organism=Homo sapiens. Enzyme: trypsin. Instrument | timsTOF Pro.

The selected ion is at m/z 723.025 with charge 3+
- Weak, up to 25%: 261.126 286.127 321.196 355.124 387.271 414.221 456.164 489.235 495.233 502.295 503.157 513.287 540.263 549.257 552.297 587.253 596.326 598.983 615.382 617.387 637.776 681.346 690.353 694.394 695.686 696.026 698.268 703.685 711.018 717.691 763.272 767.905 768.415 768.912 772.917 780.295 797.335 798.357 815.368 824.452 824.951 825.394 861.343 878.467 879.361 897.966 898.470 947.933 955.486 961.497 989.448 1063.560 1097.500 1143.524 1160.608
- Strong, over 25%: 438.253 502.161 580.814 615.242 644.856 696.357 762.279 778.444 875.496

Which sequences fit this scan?
EGADM[Oxidation]LM[Oxidation]VKPGMPYLDIVR
Match confidence: 99%

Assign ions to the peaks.
387.27 -> y(3), 502.30 -> y(4), 615.38 -> y(5), 778.44 -> y(6), 875.50 -> y(7), 438.25 -> y(7)(2+), 1063.56 -> y(9), 1160.61 -> y(10), 580.81 -> y(10)(2+), 644.86 -> y(11)(2+), 694.39 -> y(12)(2+), 767.91 -> y(13)(2+), 824.45 -> y(14)(2+), 897.97 -> y(15)(2+), 955.49 -> y(16)(2+), 780.30 -> b(7), 879.36 -> b(8), 355.12 -> b(4)-H2O, 502.16 -> b(5)-H2O, 615.24 -> b(6)-H2O, 762.28 -> b(7)-H2O, 861.34 -> b(8)-H2O, 989.45 -> b(9)-H2O, 1143.52 -> b(11)-H2O, 637.78 -> b(12)-H2O(2+), 261.13 -> internal M[Oxidation]L, 489.24 -> internal PYLD, 824.95 -> y(14)(2+) iso1, 898.47 -> y(15)(2+) iso1